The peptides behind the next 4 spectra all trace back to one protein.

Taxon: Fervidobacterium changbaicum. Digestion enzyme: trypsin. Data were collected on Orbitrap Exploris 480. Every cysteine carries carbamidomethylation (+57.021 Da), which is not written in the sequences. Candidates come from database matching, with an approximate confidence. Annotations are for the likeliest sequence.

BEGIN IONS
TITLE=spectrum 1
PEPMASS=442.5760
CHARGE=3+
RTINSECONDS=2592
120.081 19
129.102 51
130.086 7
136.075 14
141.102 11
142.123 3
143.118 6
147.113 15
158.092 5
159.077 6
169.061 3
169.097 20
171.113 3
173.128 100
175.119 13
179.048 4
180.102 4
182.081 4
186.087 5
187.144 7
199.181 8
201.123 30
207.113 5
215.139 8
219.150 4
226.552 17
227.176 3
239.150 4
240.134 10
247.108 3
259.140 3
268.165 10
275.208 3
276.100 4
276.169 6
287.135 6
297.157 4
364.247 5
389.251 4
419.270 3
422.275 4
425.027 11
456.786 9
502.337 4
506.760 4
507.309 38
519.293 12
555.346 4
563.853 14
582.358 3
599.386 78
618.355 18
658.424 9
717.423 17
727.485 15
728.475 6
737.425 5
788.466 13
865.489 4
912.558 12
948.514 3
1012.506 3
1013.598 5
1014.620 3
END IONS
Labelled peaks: 147.113 is y1 | 275.208 is y2 | 422.275 is y3 | 737.425 is y6 | 1012.506 is y8 | 506.760 is y8(2+) | 201.123 is b2 | 129.102 is y1-H2O | 130.086 is y1-NH3 | 948.514 is y8-CH4SO | 173.128 is a2 | 120.081 is immonium F
Plausible peptides:
- LSLM(+15.99)QSEVFKK (confidence 0.99)

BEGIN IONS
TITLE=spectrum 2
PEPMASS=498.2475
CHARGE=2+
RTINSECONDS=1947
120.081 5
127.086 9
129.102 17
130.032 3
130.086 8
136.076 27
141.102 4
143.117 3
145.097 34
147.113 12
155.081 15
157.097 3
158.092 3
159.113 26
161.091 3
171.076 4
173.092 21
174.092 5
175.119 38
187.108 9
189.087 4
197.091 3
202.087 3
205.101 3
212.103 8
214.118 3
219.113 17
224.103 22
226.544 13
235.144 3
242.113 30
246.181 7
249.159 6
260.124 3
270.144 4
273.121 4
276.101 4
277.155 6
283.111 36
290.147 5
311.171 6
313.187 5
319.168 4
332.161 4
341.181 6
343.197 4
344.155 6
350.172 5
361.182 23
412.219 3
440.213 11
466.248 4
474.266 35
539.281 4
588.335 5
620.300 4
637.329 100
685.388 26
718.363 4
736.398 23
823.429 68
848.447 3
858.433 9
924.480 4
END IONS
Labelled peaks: 147.113 is y1 | 246.181 is y2 | 588.335 is y5 | 685.388 is y6 | 343.197 is y6(2+) | 848.447 is y7 | 129.102 is y1-H2O | 130.086 is y1-NH3 | 283.111 is a2 | 466.248 is parent-CH4SO(2+) | 136.076 is immonium Y
Plausible peptides:
- M(+15.99)YPNVEVK (confidence 0.99)

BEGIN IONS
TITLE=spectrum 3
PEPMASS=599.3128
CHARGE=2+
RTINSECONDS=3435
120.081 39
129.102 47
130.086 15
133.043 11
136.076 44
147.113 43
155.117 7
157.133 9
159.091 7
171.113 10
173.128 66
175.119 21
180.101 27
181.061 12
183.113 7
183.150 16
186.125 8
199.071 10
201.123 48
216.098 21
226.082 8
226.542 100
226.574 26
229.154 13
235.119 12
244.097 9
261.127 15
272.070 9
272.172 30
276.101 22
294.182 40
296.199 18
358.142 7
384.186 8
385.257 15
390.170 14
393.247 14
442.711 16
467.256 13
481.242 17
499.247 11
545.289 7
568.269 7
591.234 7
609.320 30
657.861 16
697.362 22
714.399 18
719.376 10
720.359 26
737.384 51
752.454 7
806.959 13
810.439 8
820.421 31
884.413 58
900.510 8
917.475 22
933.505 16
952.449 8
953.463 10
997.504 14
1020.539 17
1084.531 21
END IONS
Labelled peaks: 147.113 is y1 | 294.182 is y2 | 393.247 is y3 | 609.320 is y5 | 737.384 is y6 | 884.413 is y7 | 442.711 is y7(2+) | 997.504 is y8 | 499.247 is y8(2+) | 1084.531 is y9 | 201.123 is b2 | 129.102 is y1-H2O | 130.086 is y1-NH3 | 719.376 is y6-H2O | 720.359 is y6-NH3 | 820.421 is y7-CH4SO | 933.505 is y8-CH4SO | 467.256 is y8-CH4SO(2+) | 1020.539 is y9-CH4SO | 183.113 is b2-H2O | 296.199 is b3-H2O | 173.128 is a2 | 216.098 is QS internal | 261.127 is LM(+15.99) internal | 276.101 is M(+15.99)Q internal | 120.081 is immonium F
Plausible peptides:
- LSLM(+15.99)QSEVFK (confidence 0.99)

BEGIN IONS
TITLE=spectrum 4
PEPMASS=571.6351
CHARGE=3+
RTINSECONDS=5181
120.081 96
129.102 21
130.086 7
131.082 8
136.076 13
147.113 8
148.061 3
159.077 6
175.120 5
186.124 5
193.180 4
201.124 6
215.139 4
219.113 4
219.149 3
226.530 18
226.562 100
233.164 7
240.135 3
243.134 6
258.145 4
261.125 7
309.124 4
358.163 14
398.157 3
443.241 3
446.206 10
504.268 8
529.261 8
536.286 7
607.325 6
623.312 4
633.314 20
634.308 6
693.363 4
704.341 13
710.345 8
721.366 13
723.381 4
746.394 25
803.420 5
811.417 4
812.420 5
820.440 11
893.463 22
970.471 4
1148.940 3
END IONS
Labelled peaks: 147.113 is y1 | 504.268 is y4 | 633.314 is y5 | 746.394 is y6 | 893.463 is y7 | 536.286 is b4 | 607.325 is b5 | 721.366 is b6 | 820.440 is b7 | 129.102 is y1-H2O | 130.086 is y1-NH3 | 258.145 is y2-H2O | 704.341 is b6-NH3 | 215.139 is LE-CO internal | 243.134 is LE internal | 261.125 is PY internal | 358.163 is LED internal | 446.206 is PYAN internal | 120.081 is immonium F | 136.076 is immonium Y
Plausible peptides:
- KFPYANVFLEDLEK (confidence 0.99)

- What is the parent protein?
  ABC transporter substrate-binding protein (CBS1_05560, A0ABX5QRY7).

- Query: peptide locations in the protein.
  MYPNVEVK (48-55), LSLMQSEVFK (350-359), LSLMQSEVFKK (350-360), KFPYANVFLEDLEK (360-373).

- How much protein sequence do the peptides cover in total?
  That is 32 of 421 residues, so 8%.